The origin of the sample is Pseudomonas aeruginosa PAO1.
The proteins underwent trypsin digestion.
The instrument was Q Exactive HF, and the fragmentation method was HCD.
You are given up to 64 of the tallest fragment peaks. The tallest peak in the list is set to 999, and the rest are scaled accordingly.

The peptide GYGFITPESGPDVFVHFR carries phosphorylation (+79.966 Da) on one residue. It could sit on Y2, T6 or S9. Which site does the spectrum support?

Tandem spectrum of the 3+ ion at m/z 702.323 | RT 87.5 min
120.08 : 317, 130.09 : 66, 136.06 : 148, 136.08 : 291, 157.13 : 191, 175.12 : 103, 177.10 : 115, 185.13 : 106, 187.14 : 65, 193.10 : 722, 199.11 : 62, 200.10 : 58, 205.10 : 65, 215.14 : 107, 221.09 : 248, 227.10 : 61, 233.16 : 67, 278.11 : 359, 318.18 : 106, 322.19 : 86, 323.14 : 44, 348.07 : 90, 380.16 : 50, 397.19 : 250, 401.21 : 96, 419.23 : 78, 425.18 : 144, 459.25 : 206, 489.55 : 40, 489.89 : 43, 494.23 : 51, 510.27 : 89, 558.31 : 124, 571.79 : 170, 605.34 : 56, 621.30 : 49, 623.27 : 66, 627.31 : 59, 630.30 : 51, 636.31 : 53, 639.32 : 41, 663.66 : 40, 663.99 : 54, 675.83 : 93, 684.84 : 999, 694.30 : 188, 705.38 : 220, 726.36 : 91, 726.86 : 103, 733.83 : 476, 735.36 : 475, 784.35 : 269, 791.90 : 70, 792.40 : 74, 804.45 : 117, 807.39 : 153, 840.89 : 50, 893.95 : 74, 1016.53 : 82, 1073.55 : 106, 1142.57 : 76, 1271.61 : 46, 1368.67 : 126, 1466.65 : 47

Position of the modification: S9. Written out: GYGFITPES(+79.97)GPDVFVHFR. S9 accounts for b6 at 639.32, y12²⁺ at 733.83 and y12 at 1466.65, which T6 cannot do. Ion evidence (b3 at 278.11, y12²⁺ at 733.83 and y13²⁺ at 784.35) fits S9, not Y2.

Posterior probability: 99%
Peak identities: 175.12 -> y1, 322.19 -> y2, 459.25 -> y3, 558.31 -> y4, 705.38 -> y5, 804.45 -> y6, 1016.53 -> y8, 1073.55 -> y9, 1466.65 -> y12, 733.83 -> y12²⁺, 784.35 -> y13²⁺, 840.89 -> y14²⁺, 221.09 -> b2, 278.11 -> b3, 425.18 -> b4, 639.32 -> b6, 1142.57 -> y10-H3PO4, 571.79 -> y10-H3PO4²⁺, 1271.61 -> y11-H3PO4, 636.31 -> y11-H3PO4²⁺, 1368.67 -> y12-H3PO4, 684.84 -> y12-H3PO4²⁺, 735.36 -> y13-H3PO4²⁺, 791.90 -> y14-H3PO4²⁺, 893.95 -> y16-H3PO4²⁺, 621.30 -> b6-H2O, 193.10 -> a2, 397.19 -> a4, 177.10 -> internal GF-CO, 187.14 -> internal IT-CO, 199.11 -> internal TP, 205.10 -> internal GF, 215.14 -> internal IT, 227.10 -> internal PE, 318.18 -> internal GFI, 419.23 -> internal GFIT, 120.08 -> F immonium, 136.08 -> Y immonium, 792.40 -> y14-H3PO4²⁺ M+1